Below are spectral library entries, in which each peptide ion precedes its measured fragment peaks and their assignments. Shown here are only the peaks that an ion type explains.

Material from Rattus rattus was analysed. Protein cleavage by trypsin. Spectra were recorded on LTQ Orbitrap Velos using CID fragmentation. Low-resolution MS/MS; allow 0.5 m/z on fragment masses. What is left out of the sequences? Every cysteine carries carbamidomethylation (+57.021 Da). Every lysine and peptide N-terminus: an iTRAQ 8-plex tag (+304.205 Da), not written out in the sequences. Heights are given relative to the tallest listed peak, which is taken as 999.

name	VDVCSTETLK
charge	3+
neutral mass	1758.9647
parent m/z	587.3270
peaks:
- 333.37; 24 <y3^2+>
- 404.38; 114 <b1>
- 451.40; 999 <y1>
- 452.39; 136 <y1 M+1>
- 474.92; 94 <b6-18^2+>
- 519.31; 88 <b2>
- 539.38; 202 <b7-18^2+>
- 548.44; 50 <b7^2+>
- 564.41; 157 <y2>
- 589.99; 205 <b8-18^2+>
- 598.99; 226 <b8^2+>
- 618.43; 188 <b3>
- 619.43; 40 <b3 M+1>
- 646.55; 654 <b9-18^2+>
- 655.34; 37 <b9^2+>
- 665.52; 258 <y3>
- 666.52; 62 <y3 M+1>
- 776.57; 64 <y4-18>
- 778.46; 150 <b4>
- 779.47; 42 <b4 M+1>
- 794.60; 49 <y4>
- 847.47; 29 <b5-18>
- 865.50; 76 <b5>
- 866.49; 22 <b5 M+1>
- 877.60; 23 <y5-18>
- 948.58; 36 <b6-18>
- 966.57; 44 <b6>
- 1095.55; 49 <b7>
- 1096.55; 24 <b7 M+1>
- 1178.54; 92 <b8-18>
- 1179.59; 40 <b8-18 M+1>
- 1196.54; 28 <b8>
Est. probability: 0.99

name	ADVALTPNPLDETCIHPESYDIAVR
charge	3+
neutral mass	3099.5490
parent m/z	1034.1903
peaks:
- 376.31; 69 <b1>
- 458.35; 187 <y4>
- 459.36; 50 <y4 M+1>
- 491.28; 277 <b2>
- 492.33; 52 <b2 M+1>
- 590.38; 151 <b3>
- 661.43; 206 <b4>
- 662.42; 44 <b4 M+1>
- 774.55; 297 <b5>
- 775.55; 84 <b5 M+1>
- 823.52; 128 <y7>
- 824.56; 59 <y7 M+1>
- 845.71; 50 <y14^2+>
- 857.61; 248 <b6-18>
- 858.60; 74 <b6-18 M+1>
- 875.58; 224 <b6>
- 876.57; 74 <b6 M+1>
- 952.54; 54 <y8>
- 1008.29; 55 <y17^2+>
- 1049.59; 999 <y9>
- 1050.56; 495 <y9 M+1>
- 1086.68; 144 <b8>
- 1087.68; 76 <b8 M+1>
- 1113.84; 169 <y19^2+>
- 1164.34; 91 <y20^2+>
- 1186.60; 325 <y10>
- 1187.59; 206 <y10 M+1>
- 1220.89; 37 <y21^2+>
- 1299.67; 72 <y11>
- 1300.65; 46 <y11 M+1>
- 1305.96; 122 <y23^2+>
- 1322.34; 103 <b21^2+>
- 1363.45; 58 <y24^2+>
- 1411.73; 70 <b11>
- 1412.72; 48 <b11 M+1>
- 1463.88; 39 <b24^2+>
- 1560.65; 55 <y13>
- 1561.77; 54 <y13 M+1>
- 1915.06; 41 <b15>
- 1916.09; 56 <b15 M+1>
Est. probability: 0.99

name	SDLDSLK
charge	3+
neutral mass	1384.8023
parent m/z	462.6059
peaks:
- 226.20; 141 <y1^2+>
- 282.85; 440 <y2^2+>
- 326.42; 340 <y3^2+>
- 359.36; 150 <b4-18^2+>
- 368.29; 115 <b4^2+>
- 392.32; 230 <b1>
- 411.60; 845 <b5^2+>
- 433.34; 125 <y1-18>
- 468.36; 280 <b6^2+>
- 507.29; 873 <b2>
- 508.37; 109 <b2 M+1>
- 564.41; 610 <y2>
- 565.41; 104 <y2 M+1>
- 620.37; 909 <b3>
- 621.44; 202 <b3 M+1>
- 651.47; 195 <y3>
- 735.44; 592 <b4>
- 736.44; 156 <b4 M+1>
- 748.51; 119 <y4-18>
- 766.53; 75 <y4>
- 822.48; 999 <b5>
- 823.46; 324 <b5 M+1>
Est. probability: 0.99